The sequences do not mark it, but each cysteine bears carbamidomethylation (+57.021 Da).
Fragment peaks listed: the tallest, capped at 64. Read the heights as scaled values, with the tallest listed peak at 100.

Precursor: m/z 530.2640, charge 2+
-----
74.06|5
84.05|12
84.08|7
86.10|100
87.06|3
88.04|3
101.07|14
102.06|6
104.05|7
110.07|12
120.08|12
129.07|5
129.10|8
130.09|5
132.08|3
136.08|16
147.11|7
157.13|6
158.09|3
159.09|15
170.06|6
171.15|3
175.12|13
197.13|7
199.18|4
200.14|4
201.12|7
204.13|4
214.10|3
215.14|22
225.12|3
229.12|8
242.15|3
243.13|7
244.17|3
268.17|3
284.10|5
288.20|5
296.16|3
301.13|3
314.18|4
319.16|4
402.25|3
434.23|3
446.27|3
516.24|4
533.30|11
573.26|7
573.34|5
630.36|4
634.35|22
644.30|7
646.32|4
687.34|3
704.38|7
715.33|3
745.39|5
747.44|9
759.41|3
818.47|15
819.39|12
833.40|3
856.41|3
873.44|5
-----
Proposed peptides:
1. WNLGNGVDGK: likely
Ion assignments: 84.08 = immonium K-NH3, 86.10 = immonium L/I, 87.06 = immonium N, 88.04 = immonium D, 129.10 = y1-H2O, 130.09 = y1-NH3, 147.11 = y1, 159.09 = immonium W, 204.13 = y2, 284.10 = b2-NH3, 301.13 = b2, 319.16 = y3, 646.32 = y7, 759.41 = y8, 856.41 = b8, 873.44 = y9

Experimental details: Proteolytic enzyme: trypsin. The technique used to fragment the peptides was HCD.